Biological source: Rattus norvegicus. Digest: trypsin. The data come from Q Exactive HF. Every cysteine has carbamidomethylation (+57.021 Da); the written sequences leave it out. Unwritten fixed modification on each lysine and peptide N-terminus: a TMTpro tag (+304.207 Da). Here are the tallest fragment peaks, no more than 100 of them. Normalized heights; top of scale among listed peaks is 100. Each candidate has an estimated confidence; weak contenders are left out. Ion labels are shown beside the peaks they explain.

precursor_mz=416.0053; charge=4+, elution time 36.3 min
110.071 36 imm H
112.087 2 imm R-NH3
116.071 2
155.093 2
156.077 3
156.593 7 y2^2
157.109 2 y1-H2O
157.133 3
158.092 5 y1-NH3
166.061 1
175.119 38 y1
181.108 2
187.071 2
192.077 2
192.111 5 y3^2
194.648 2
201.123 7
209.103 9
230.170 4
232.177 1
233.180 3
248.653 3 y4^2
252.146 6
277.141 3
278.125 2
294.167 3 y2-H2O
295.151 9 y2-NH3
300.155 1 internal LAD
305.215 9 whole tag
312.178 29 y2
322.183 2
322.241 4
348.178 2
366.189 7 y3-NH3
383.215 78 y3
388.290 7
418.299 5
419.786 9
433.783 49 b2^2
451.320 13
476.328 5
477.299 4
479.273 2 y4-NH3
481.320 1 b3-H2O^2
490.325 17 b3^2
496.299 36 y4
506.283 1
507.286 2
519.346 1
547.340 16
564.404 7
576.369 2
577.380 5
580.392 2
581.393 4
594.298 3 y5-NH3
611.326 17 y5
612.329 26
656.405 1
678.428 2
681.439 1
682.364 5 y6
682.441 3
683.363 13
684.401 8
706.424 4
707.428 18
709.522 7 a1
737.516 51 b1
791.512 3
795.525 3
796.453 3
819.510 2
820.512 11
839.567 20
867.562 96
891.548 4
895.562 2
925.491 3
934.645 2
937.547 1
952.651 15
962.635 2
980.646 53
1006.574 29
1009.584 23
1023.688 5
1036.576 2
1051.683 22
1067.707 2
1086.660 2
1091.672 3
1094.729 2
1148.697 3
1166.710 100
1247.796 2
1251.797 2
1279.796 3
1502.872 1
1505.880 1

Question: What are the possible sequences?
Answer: KELADIAHR 0.99

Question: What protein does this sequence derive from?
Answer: Fructose-bisphosphate aldolase A (Aldoa, P05065), residues 14 to 22; the same sequence is also encoded elsewhere (other genes: 1).

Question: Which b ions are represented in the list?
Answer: b1, b2 and b3.

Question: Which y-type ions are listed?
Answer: y1, y2, y3, y4, y5 and y6.